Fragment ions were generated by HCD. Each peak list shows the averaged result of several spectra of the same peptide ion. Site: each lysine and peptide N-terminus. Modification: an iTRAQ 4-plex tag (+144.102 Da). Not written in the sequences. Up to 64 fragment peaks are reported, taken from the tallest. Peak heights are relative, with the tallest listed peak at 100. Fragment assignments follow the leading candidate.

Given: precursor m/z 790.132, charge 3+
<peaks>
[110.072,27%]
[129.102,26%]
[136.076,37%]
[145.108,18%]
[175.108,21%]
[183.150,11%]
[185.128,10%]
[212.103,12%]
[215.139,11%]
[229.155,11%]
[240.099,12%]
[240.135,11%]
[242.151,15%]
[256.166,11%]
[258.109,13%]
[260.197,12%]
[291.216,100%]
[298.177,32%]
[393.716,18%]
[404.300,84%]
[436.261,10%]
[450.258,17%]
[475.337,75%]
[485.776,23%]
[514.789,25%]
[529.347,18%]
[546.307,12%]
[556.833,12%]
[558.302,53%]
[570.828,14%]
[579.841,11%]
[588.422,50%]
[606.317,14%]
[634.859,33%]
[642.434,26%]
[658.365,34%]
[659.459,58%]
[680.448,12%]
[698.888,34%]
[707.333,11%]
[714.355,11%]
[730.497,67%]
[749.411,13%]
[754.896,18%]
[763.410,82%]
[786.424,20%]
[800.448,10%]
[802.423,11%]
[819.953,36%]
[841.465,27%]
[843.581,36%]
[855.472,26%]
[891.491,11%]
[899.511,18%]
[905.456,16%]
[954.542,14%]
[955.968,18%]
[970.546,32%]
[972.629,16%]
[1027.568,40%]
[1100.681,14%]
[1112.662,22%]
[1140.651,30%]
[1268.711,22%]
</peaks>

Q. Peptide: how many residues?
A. Length: 19 residues.

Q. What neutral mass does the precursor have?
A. The value is 2367.374 Da, the product of (m/z − 1.00728) and 3.

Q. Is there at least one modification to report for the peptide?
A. No reportable modification.

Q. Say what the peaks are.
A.
mz,ion
291.216,y1
404.300,y2
475.337,y3
588.422,y4
659.459,y5
730.497,y6
843.581,y7
972.629,y8
1100.681,y9
658.365,b4
786.424,b5
393.716,b5^2+
899.511,b6
450.258,b6^2+
970.546,b7
485.776,b7^2+
1027.568,b8
1140.651,b9
570.828,b9^2+
1268.711,b10
634.859,b10^2+
698.888,b11^2+
763.410,b12^2+
819.953,b13^2+
855.472,b14^2+
642.434,y5-NH3
754.896,b12-NH3^2+
1112.662,a9
185.128,int LA
240.099,int QE-H2O
242.151,int QL
256.166,int LAA
258.109,int QE
145.108,intact tag

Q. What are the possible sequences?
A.
#1 RLEDQLAGLQQELAALALK [high]

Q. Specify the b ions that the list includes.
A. b4, b5, b6, b7, b8, b9, b10, b11, b12, b13 and b14.

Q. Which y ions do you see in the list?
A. y1, y2, y3, y4, y5, y6, y7, y8 and y9.

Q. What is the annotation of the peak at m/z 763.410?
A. The annotation at m/z 763.410 is b12^2+, which stands for the first 12 residues (RLEDQLAGLQQE), charge 2+.